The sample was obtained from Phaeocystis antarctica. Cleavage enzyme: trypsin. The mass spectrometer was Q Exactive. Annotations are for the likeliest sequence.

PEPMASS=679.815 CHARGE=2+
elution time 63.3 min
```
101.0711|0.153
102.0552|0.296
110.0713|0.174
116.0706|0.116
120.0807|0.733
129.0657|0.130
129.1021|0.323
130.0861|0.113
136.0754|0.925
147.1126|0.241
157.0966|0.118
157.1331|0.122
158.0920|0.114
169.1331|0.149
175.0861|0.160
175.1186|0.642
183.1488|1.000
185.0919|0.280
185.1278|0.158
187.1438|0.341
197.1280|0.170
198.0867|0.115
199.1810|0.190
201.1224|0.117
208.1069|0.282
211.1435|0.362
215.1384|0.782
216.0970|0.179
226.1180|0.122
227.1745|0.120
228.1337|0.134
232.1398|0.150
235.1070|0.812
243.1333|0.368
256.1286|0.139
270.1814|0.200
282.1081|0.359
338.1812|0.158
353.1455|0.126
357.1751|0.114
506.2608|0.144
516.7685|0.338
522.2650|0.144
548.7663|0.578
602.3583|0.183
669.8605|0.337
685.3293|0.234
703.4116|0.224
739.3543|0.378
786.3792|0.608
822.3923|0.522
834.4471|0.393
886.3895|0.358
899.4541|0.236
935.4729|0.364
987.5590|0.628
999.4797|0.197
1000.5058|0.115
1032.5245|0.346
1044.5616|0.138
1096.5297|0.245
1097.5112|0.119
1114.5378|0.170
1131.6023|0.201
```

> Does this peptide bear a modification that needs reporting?
Yes, it carries oxidation on M5 and carbamidomethylation on C6.

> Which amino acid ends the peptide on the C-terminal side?
Arginine, symbol R.

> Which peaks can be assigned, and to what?
175.1186: y1
338.1812: y2
739.3543: y5
886.3895: y6
999.4797: y7
1096.5297: y8
548.7663: y8++
158.0920: y1-NH3
822.3923: y6-CH4SO
935.4729: y7-CH4SO
1032.5245: y8-CH4SO
516.7685: y8-CH4SO++
235.1070: a2
101.0711: imm(Q)
120.0807: imm(F)
136.0754: imm(Y)

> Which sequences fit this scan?
DFPLM[Oxidation]C[Carbamidomethyl]QIYR
Probability correct: 99%

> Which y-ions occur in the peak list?
y1, y2, y5, y6, y7 and y8.